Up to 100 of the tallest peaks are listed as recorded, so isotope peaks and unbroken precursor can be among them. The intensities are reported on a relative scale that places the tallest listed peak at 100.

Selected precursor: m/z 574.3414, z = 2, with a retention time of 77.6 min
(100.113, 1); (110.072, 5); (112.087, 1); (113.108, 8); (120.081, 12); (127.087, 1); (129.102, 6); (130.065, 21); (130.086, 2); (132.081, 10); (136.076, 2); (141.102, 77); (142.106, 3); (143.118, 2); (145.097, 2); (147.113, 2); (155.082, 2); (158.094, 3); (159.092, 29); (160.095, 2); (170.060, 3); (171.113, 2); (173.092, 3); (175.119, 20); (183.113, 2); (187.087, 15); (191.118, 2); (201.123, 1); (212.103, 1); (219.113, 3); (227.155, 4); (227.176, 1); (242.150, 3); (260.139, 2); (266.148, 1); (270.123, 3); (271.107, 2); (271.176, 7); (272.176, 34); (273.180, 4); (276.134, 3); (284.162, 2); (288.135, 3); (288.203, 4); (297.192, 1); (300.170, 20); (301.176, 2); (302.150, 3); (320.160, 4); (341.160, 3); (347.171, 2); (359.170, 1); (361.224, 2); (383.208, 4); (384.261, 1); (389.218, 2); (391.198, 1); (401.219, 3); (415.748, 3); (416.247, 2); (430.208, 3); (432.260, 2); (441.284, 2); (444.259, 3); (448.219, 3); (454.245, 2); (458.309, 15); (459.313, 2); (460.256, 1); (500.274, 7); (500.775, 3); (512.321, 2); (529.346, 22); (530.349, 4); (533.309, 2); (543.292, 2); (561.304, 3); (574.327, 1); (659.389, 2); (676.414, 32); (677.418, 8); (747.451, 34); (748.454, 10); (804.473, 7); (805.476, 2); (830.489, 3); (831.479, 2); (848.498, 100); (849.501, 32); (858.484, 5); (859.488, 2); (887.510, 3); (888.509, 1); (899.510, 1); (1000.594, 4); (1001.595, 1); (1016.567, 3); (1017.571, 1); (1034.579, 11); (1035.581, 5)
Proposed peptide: IWTAFAGILR
Estimated confidence: highly likely
Mods: none; Molecular formula: C56H86N14O12; Precursor error: +11.6 ppm; Intensity explained: 68%; Cleavages seen: 8 of 9; Precursor neutral mass: 1146.668 Da; Residues the ladder does not order: G7-I8
Fragment ions: 112.087 (immonium R-NH3) | 120.081 (immonium F) | 143.118 (internal GI-CO) | 145.097 (internal TA-CO) | 155.082 (internal TA-H2O) | 158.094 (y1-NH3) | 159.092 (immonium W) | 160.095 (immonium W 13C) | 171.113 (internal GI) | 173.092 (internal TA) | 175.119 (y1) | 191.118 (internal AF-CO) | 219.113 (internal AF) | 227.176 (internal IL) | 242.150 (internal AGI) | 260.139 (internal WT-CO) | 270.123 (internal WT-H2O) | 271.176 (y2-NH3) | 272.176 (a2) | 273.180 (a2 13C) | 276.134 (internal FAG) | 288.135 (internal WT) | 288.203 (y2) | 300.170 (b2) | 301.176 (b2 13C) | 302.150 (internal TAF-H2O) | 320.160 (internal TAF) | 341.160 (internal WTA-H2O) | 347.171 (internal AFAG) | 359.170 (internal WTA) | 383.208 (b3-H2O) | 384.261 (y3-NH3) | 389.218 (internal FAGI) | 391.198 (internal TAFA) | 401.219 (b3) | 415.748 (y8-H2O²⁺) | 416.247 (y8-H2O²⁺ 13C) | 441.284 (y4-NH3) | 454.245 (b4-H2O) | 458.309 (y4) | 459.313 (y4 13C) | 512.321 (y5-NH3) | 529.346 (y5) | 530.349 (y5 13C) | 659.389 (y6-NH3) | 676.414 (y6) | 677.418 (y6 13C) | 747.451 (y7) | 748.454 (y7 13C) | 830.489 (y8-H2O) | 831.479 (y8-NH3) | 848.498 (y8) | 849.501 (y8 13C) | 1016.567 (y9-H2O) | 1017.571 (y9-H2O 13C) | 1034.579 (y9) | 1035.581 (y9 13C)

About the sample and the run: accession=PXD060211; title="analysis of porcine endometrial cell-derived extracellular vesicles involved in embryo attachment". The material is from Sus scrofa domesticus. The sample: strain: primary endometrial cells; material: extracellular vesicles from cell culture medium; medium: DMEM without fetal bovine serum. The protease used was trypsin. The experiment used Q Exactive as its mass spectrometer.